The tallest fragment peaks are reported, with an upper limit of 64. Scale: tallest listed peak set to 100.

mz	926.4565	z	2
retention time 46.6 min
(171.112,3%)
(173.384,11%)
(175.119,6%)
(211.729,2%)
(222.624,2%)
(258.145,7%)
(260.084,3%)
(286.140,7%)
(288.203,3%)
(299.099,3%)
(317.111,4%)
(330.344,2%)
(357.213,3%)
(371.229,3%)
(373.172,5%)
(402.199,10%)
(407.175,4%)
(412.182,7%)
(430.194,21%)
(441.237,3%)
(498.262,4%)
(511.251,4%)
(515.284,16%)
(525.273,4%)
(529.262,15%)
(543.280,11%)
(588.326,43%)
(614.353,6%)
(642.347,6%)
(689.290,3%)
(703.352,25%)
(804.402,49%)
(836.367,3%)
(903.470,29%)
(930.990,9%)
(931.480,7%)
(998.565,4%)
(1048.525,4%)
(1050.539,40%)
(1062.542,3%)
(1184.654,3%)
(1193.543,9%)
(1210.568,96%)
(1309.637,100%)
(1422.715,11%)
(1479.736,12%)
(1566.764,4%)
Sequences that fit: {"IGDSGIVC(+57.02)FVTN(+0.98)GGWLR": 0.99}
Chemical formula: C82H126N22O25S
Theoretical neutral mass: 1850.8985 Da
Error: -0.0 ppm
Matched intensity: 86%
Bonds covered: 13 of 16
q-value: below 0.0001
Observed mass: 1850.898 Da
Order not shown by the fragments: I1-G2, G13-W15
Marked peaks: y11 = 1309.637, y10 = 1210.568, y7 = 804.402, y5 = 588.326, y9 = 1050.539, y8 = 903.470, y6 = 703.352, b5 = 430.194, a6 = 515.284, y13 = 1479.736, b6 = 543.280, y12 = 1422.715, a5 = 402.199, y10-NH3 = 1193.543, b5-H2O = 412.182, a3 = 258.145, b3 = 286.140, y1 = 175.119, a7 = 614.353, b7 = 642.347, b4 = 373.172, GDSG internal = 317.111, b6-H2O = 525.273, y14 = 1566.764, VC(+57.02)F internal = 407.175, y2 = 288.203, SGIV internal = 357.213, b2 = 171.112

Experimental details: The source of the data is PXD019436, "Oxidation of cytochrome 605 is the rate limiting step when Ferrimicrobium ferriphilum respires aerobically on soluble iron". Biological source: Ferrimicrobium acidiphilum DSM 19497. Cells lysed in 1% SDS with sonication, reduced with TCEP, alkylated with iodoacetamide, chloroform-methanol precipitated, trypsin digested, SepPak cleaned, basic reverse phase fractionated into 12 fractions; nano C18 LC on Orbitrap Fusion, DDA HCD. Experimental condition: strain: DSM 19497; material: cells. Peptides were produced with trypsin as the protease. The peptide ions were fragmented by HCD; the mass spectrometer was Orbitrap Fusion.